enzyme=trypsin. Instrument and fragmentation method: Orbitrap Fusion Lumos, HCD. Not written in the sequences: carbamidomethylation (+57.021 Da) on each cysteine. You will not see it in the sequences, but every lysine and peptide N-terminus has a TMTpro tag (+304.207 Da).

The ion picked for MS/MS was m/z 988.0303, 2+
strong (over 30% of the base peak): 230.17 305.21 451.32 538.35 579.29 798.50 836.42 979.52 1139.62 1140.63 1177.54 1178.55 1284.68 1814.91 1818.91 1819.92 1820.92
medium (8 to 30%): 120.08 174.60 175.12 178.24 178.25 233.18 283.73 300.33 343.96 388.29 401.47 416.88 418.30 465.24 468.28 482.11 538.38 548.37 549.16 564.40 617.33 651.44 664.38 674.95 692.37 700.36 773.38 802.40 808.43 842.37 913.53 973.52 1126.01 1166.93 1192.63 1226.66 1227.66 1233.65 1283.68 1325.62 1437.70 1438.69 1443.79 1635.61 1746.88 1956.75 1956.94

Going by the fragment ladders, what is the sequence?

In neutral form, the 2+ precursor at m/z 988.0303 has a mass of 1974.046 Da.

The y-ion series, read from the C-terminus, with a start of 19.018 (water plus a proton):
y1 451.32: +432.30 = K(+304.21)
y2 538.35: +87.03 = S
y3 651.44: +113.09 = L/I
y4 798.50: +147.06 = F
y5 913.53: +115.03 = D
y7 1139.62: +226.09 = a mass that would fit E + P
y8 1226.66: +87.04 = S
y9 1283.68: +57.02 = G
Between the last y ion and the whole peptide (MH+): 691.37 = a gap (residues unknown)

b ladder, read from the N-terminal end, beginning with a proton (1.007):
b1 465.24: +464.23 = C(+57.02) with the terminal +304.21
b2 579.29: +114.05 = N
b3 692.37: +113.08 = L/I
b5 836.42: +144.05 = a mass that would fit G + S
b? 1177.54: +341.12 = a gap (residues unknown)
b? 1437.70: +260.16 = a mass that would fit F + L/I
Delta (MH+ - H2O - last b): 519.34 = a mass that would fit K(+304.21) + S

Putting the steps together: CNLGS(226.09 Da)DFLSK. This is not a full sequence. I and L are not distinguished.

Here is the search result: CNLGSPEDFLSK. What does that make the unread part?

Gap 226.09 -> PE (226.095)
Total: 1974.038 Da calculated, 1974.046 Da from the precursor.

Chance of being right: 99%
Interpreted peaks: imm(F) = 120.08; intact tag = 305.21; y_1 = 451.32; b_1 = 465.24; y_2 = 538.35; b_2 = 579.29; y_3 = 651.44; a_3 = 664.38; b_3 = 692.37; y_4 = 798.50; a_5 = 808.43; b_5 = 836.42; y_5 = 913.53; precursor-NH3²⁺ = 979.52; y_7 = 1139.62; b_8 = 1177.54; b_8 iso1 = 1178.55; y_8 = 1226.66; y_8 iso1 = 1227.66; y_9 = 1283.68; b_10 = 1437.70; b_10 iso1 = 1438.69